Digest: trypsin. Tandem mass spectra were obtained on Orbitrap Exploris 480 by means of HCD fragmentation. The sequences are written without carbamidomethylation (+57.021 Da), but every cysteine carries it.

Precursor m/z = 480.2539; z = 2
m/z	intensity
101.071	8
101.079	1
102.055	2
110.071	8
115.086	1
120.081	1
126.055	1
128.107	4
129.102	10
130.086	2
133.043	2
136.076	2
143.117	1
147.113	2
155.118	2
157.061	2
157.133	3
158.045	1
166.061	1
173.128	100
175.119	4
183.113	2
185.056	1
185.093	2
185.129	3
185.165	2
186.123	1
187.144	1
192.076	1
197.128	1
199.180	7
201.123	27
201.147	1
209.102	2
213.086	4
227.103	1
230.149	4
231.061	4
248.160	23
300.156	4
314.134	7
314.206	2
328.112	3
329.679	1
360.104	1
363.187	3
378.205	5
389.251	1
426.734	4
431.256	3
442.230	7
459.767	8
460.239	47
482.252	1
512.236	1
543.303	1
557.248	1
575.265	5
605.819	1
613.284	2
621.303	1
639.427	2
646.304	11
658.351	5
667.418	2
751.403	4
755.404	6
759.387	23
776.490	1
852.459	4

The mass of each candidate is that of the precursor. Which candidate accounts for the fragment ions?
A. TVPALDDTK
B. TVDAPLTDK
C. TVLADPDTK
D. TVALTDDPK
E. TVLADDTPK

C
Matched b and y ions per candidate: 5 for A, 4 for B, 9 for C, 4 for D and 7 for E.

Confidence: 0.99
Marked peaks: 129.10 = y1-H2O, 130.09 = y1-NH3, 147.11 = y1, 157.13 = internal-LA-CO, 173.13 = a2, 183.11 = b2-H2O, 185.09 = internal-DP-CO, 185.13 = internal-LA, 201.12 = b2, 213.09 = internal-DP, 230.15 = y2-H2O, 248.16 = y2, 300.16 = internal-LAD, 314.13 = internal-PDT, 314.21 = b3, 328.11 = internal-DPD, 363.19 = y3, 442.23 = y4-H2O, 460.24 = y4, 575.27 = y5, 646.30 = y6, 759.39 = y7